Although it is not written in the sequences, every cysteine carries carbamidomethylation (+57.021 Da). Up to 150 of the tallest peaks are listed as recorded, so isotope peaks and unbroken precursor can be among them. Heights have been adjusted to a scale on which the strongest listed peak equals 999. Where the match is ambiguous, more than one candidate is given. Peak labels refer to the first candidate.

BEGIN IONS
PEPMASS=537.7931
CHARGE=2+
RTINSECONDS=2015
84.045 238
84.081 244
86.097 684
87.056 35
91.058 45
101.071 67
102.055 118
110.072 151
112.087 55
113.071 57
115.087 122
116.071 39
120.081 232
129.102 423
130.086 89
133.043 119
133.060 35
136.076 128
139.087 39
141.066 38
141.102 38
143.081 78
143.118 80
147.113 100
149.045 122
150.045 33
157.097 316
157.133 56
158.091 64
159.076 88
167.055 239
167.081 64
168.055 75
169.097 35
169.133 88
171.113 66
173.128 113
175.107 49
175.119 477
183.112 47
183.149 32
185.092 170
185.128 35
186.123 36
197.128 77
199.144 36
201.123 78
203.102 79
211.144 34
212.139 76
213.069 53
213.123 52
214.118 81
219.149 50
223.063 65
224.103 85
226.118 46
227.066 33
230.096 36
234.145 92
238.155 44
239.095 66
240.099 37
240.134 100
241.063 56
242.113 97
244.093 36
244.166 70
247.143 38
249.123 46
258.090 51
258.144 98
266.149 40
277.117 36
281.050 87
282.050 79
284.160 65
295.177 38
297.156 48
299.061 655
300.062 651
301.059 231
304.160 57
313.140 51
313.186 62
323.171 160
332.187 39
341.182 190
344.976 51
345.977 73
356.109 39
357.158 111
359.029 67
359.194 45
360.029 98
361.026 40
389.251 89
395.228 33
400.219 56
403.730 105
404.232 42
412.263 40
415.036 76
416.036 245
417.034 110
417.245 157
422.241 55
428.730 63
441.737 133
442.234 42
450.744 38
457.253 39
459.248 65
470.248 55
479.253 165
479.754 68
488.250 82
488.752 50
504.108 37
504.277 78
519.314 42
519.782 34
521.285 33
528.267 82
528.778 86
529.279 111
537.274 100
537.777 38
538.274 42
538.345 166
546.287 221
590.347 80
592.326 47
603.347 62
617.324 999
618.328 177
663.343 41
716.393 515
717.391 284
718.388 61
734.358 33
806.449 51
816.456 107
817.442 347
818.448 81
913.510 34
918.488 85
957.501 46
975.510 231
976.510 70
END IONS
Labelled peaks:
175.119 → y1 +R
304.160 → y2 +E
417.245 → y3 +L
546.287 → y4 +E
617.324 → y5 +A
716.393 → y6 +V
817.442 → y7 +T
918.488 → y8 +T
975.510 → y9 +G
157.097 → b2 +VG
258.144 → b3 +T
359.194 → b4 +T
158.091 → y1-NH3
400.219 → y3-NH3
450.744 → y8-H2O^2
957.501 → y9-H2O
479.253 → y9-H2O^2
139.087 → b2-H2O
240.134 → b3-H2O
341.182 → b4-H2O
129.102 → a2
529.279 → p-NH3^2
141.066 → int GT-H2O
143.118 → int VA-CO
159.076 → int GT
171.113 → int VA
173.128 → int TV-CO
175.107 → int TT-CO
183.112 → int TV-H2O
185.092 → int TT-H2O
201.123 → int TV
203.102 → int TT
84.045 → immonium E-H2O
86.097 → immonium L/I
102.055 → immonium E
112.087 → immonium R-NH3
479.754 → y9-H2O^2 isotope
618.328 → y5 isotope
818.448 → y7 isotope
976.510 → y9 isotope
Rank 1: VGTTVAELER - very strong
Mods: none | Calculated mass: 1073.5717 Da | Precursor mass error: -0.0 ppm | Matched intensity: 43% | Neutral mass: 1073.572 Da | Residues whose order the peaks leave open: none
Apparently also in the isolation window: CPVNVDITR/2 at m/z 537.27, with b2 258.090, b3 357.158, y3 389.251, y4 504.277, y5 603.347, y6 717.391, y7 816.456, y8 913.510

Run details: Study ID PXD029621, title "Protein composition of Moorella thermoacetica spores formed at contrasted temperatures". Organism of origin: Moorella thermoacetica ATCC 39073. The study asks how sporulation temperature affects the structure and protein composition of Moorella thermoacetica spores. Spores were produced at the optimal (55 °C) or low-limit (45 °C) temperature, and total spore protein extracts were compared by label-free shotgun proteomics on three biological replicates per temperature. Conditions of this sample: strain: ATCC 39073; material: spores; treatment: sporulation at 55 °C; medium: meat liver agar; extract: total spore protein extract. Digestion of the proteins employed trypsin. Peptides were fragmented with HCD and the spectra were recorded on Exactive Plus.